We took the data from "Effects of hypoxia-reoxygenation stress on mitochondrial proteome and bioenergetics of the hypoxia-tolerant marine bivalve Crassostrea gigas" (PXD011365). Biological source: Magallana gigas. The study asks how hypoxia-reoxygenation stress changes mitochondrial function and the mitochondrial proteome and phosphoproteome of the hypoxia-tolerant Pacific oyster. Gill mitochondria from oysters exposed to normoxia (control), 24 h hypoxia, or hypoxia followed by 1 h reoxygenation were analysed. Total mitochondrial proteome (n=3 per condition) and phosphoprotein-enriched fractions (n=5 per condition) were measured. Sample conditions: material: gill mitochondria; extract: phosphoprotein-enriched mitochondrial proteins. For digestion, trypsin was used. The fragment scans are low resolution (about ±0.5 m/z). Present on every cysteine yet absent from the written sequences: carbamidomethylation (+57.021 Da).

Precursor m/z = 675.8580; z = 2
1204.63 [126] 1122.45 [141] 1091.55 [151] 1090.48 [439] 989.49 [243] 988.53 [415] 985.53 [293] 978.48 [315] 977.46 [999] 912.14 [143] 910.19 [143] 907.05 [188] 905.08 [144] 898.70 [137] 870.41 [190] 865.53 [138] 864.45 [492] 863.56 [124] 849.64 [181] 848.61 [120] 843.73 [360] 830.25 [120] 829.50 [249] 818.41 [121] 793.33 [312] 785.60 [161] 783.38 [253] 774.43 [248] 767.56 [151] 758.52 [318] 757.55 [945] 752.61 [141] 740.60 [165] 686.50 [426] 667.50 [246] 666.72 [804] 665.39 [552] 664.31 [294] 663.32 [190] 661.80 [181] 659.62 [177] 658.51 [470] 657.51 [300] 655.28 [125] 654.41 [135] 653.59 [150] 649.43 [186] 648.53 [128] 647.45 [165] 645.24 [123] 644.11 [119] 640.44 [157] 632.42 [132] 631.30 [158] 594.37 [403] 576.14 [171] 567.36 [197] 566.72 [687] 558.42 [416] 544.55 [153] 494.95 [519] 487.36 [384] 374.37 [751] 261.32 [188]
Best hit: AFM[+15.9949]DLAQAILNK
Assignment confidence: 99%
Runners-up: none
PTMs: oxidation on M3
Molecular formula: C60H99N15O18S
Monoisotopic mass: 1349.7013 Da
Precursor mass error: +0.1 ppm
Backbone bonds with an ion: 11 of 11
Peak labels:
261.32 y(2)
374.37 y(3)
487.36 y(4)
558.42 y(5)
566.72 y(10) 2+
594.37 b(5)
640.44 y(11) 2+
647.45 b(6)-H2O
665.39 b(6)
666.72 precursor-H2O 2+
686.50 y(6)
757.55 y(7)
758.52 y(7) isotope
793.33 b(7)
864.45 b(8)
865.53 b(8) isotope
870.41 y(8)
977.46 b(9)
978.48 b(9) isotope
985.53 y(9)
1090.48 b(10)
1091.55 b(10) isotope
1204.63 b(11)